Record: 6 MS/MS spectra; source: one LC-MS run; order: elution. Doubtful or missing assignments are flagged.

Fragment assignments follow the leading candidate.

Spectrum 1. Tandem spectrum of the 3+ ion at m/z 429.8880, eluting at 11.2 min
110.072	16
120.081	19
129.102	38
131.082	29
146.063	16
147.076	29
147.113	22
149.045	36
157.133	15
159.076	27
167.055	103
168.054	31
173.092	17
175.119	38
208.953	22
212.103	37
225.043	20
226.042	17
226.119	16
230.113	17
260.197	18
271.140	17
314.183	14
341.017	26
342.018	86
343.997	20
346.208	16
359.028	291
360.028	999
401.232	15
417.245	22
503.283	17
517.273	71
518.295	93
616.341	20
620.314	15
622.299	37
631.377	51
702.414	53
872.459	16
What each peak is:
- y1 +R, 175.12
- y7, 872.46
- a1, 146.06
Leading candidate: [+42.0106]-MNKPSPK[+114.0429]SSR
Reliability: 50%

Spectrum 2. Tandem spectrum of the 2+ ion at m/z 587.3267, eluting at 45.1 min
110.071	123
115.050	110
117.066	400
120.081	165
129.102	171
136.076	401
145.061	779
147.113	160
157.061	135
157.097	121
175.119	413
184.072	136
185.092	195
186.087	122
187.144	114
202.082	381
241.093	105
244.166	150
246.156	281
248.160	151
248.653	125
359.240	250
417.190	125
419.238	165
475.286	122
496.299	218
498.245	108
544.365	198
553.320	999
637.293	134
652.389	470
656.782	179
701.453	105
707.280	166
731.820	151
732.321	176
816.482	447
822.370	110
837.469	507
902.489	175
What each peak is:
- y1 +K, 147.11
- y2 +T, 248.16
- y4 +NL, 475.29
- y6 +II, 701.45
- y7 +D, 816.48
- y1-H2O, 129.10
Leading candidate: DK[+114.0429]DIINLTK
Reliability: 90%
Formula: C50H88N14O18 | Matched intensity: 12%

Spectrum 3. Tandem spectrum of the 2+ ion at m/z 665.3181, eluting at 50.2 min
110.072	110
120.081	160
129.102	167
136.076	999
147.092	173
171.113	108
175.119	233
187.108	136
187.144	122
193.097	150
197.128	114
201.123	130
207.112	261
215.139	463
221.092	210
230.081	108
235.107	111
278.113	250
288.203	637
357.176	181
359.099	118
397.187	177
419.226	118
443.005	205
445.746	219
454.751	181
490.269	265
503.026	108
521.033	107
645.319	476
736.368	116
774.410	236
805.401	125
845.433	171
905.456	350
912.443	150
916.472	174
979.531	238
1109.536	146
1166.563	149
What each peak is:
- y1 +R, 175.12
- y2 +I, 288.20
- y5 +EK[+114.0429]D, 774.41
- y6 +M, 905.46
- y8 +GF, 1109.54
- y9 +G, 1166.56
- b2 +YG, 221.09
- b3 +G, 278.11
- a2, 193.10
- Imm-F, 120.08
- Imm-Y, 136.08
Leading candidate: YGGFMEK[+114.0429]DIR
Reliability: 99%
Formula: C58H88N16O18S | Matched intensity: 41% | Source protein: Mitochondrial import inner membrane translocase subunit TIM44 (A0A0F7SI19) | Location: 200-209 | Taxon: Phaffia rhodozyma

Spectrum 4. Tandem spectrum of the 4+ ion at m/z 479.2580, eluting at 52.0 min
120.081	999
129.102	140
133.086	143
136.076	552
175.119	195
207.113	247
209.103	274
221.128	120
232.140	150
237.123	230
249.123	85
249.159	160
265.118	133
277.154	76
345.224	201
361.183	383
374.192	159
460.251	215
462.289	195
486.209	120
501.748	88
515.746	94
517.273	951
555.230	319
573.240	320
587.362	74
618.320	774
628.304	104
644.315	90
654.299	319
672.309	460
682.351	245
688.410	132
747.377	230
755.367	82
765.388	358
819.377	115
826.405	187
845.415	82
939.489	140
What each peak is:
- y1 +R, 175.12
- y2 +G, 232.14
- y3 +L, 345.22
- y4 +K[+114.0429], 587.36
- y5 +T, 688.41
- b8²⁺, 515.75
Leading candidate: KDEDKEWVPVTK[+114.0429]LGR
Reliability: 90%
Formula: C84H136N24O27 | Matched intensity: 9% | Source protein: Small ribosomal subunit protein uS5 (rps2, Q9C1U8) | Location: 36-50 | Taxon: Phaffia rhodozyma
Likely also present: AHGGYSVFTGVGER, 3+, precursor 479.57. Ions: b2 209.10, y3 361.18, y4 460.25, b5 486.21, y5 517.27, b6 573.24, y6 618.32, b7 672.31, y7 765.39, b8 819.38

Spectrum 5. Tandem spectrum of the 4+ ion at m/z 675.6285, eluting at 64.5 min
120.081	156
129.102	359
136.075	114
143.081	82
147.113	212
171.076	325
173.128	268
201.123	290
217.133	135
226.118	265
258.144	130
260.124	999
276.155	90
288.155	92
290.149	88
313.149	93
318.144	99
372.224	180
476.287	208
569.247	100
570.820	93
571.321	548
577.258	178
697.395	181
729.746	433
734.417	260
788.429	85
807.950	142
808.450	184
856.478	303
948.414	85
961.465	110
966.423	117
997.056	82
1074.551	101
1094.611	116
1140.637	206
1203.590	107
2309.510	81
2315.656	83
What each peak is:
- y1 +K, 147.11
- y3 +PQ, 372.22
- y10, 1140.64
- y10²⁺, 570.82
- y14²⁺, 734.42
- y15²⁺ +F, 807.95
- y16²⁺ +P, 856.48
- y16³⁺, 571.32
- y19²⁺ +PLA, 997.06
- y20³⁺ +P, 697.40
- y21³⁺ +P, 729.75
- b2 +TV, 201.12
- b3 +S, 288.16
- y1-H2O, 129.10
- y2-NH3, 258.14
- a2, 173.13
- int. AA, 143.08
- int. PQ, 226.12
- int. SPQ, 313.15
- int. PPPLA, 476.29
- Imm-F, 120.08
- y15²⁺ 13C, 808.45
Leading candidate: TVSPQPPPLAPFGAAKPSISQQKPQK
Reliability: 90%
Formula: C123H199N33O35 | Matched intensity: 61% | Source protein: Auxilin-like protein and related proteins containing DnaJ domain (A0A0F7SK25) | Location: 49-74 | Taxon: Phaffia rhodozyma

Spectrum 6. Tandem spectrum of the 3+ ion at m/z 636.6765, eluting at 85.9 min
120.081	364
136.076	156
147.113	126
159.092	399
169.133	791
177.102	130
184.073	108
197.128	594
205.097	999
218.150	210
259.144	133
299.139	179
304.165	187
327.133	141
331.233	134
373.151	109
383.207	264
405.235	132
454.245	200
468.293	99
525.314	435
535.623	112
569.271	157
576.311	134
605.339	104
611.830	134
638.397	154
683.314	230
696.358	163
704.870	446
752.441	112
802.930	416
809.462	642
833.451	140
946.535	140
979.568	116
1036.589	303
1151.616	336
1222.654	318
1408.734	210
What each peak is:
- y1 +K, 147.11
- y2 +A, 218.15
- y3 +I, 331.23
- y4 +H, 468.29
- y5 +G, 525.31
- y6 +I, 638.40
- y7 +N, 752.44
- y8 +G, 809.46
- y8²⁺, 405.24
- y10 +GI, 979.57
- y11 +G, 1036.59
- y12 +D, 1151.62
- y12²⁺, 576.31
- y13 +A, 1222.65
- y13²⁺, 611.83
- y14 +W, 1408.73
- y14²⁺, 704.87
- y16²⁺ +PV, 802.93
- y16³⁺, 535.62
- b2 +FG, 205.10
- b3 +V, 304.17
- y14-NH3²⁺, 696.36
- b4-H2O, 383.21
- a2, 177.10
- int. VP-CO, 169.13
- int. VP, 197.13
- int. WAD, 373.15
- int. PVWA, 454.25
- int. PVWAD, 569.27
- Imm-F, 120.08
- Imm-W, 159.09
Leading candidate: FGVPVWADGGIGNIGHIAK
Reliability: 99%
Formula: C89H134N24O23 | Matched intensity: 87% | Source protein: Inosine-5'-monophosphate dehydrogenase (A0A0F7SXB9) | Location: 361-379 | Taxon: Phaffia rhodozyma

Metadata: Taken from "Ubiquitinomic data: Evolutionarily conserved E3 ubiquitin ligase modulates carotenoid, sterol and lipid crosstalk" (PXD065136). The origin of the sample is Phaffia rhodozyma. The sample: strain: CBS 6938; material: cells; time: 12 h culture; extract: K-ε-GG ubiquitin remnant peptide enrichment. For digestion, trypsin was used. Fragmentation: HCD; instrument: Q Exactive HF-X.